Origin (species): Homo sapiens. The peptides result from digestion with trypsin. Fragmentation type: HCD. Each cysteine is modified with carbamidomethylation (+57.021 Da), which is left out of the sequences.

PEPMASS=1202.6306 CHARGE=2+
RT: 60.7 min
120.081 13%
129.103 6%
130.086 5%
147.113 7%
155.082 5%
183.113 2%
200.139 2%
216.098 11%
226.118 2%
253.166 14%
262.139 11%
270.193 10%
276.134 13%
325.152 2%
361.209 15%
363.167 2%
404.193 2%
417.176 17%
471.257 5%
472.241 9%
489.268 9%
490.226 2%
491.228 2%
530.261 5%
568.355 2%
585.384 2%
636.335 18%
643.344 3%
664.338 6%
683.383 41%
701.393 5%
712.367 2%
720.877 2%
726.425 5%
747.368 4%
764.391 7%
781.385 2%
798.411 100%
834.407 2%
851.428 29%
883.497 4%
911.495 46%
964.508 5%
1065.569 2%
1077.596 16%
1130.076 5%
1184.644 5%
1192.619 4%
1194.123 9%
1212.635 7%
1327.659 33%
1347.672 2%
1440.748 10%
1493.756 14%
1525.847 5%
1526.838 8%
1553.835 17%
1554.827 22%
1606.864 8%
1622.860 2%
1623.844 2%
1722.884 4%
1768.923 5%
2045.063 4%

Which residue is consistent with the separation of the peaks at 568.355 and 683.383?
The gap equals 115.028 and corresponds to aspartate (D), which has a residue mass of 115.027.

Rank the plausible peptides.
{"IRIGQDDLPGFDLISQFQVDK": "near certain, 99%"}

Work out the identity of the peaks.
y1 (147.113), y2 (262.139), y3 (361.209), y4 (489.268), y5 (636.335), y6 (764.391), y7 (851.428), y8 (964.508), y9 (1077.596), y10 (1192.619), y13 (1493.756), y14 (1606.864), b2 (270.193), b5 (568.355), b6 (683.383), b7 (798.411), b8 (911.495), b10 (1065.569), b11 (1212.635), b12 (1327.659), b12 2+ (664.338), b13 (1440.748), b13 2+ (720.877), b14 (1553.835), b16 (1768.923), y1-H2O (129.103), y1-NH3 (130.086), y4-H2O (471.257), y4-NH3 (472.241), y6-NH3 (747.368), y7-NH3 (834.407), b2-NH3 (253.166), b7-NH3 (781.385), b13-NH3 2+ (712.367), b15-H2O (1622.860), b15-NH3 (1623.844), a8 (883.497), a11 (1184.644), a14 (1525.847), precursor-NH3 2+ (1194.123), PG internal (155.082), SQ internal (216.098), QF internal (276.134), SQF internal (363.167), QFQ internal (404.193), PGFD internal (417.176), FQVD internal (490.226), SQFQ internal (491.228), PGFDL internal (530.261), PGFDLI internal (643.344), imm(F) (120.081), a14 isotope (1526.838), b14 isotope (1554.827)

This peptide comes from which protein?
Collagen alpha-1(IX) chain (COL9A1, P20849), residues 47 to 67.

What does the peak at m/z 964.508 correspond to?
For m/z 964.508, the assignment is y8: the last 8 residues (ISQFQVDK), charge 1+.

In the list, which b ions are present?
b2, b5, b6, b7, b8, b10, b11, b12, b13, b14 and b16.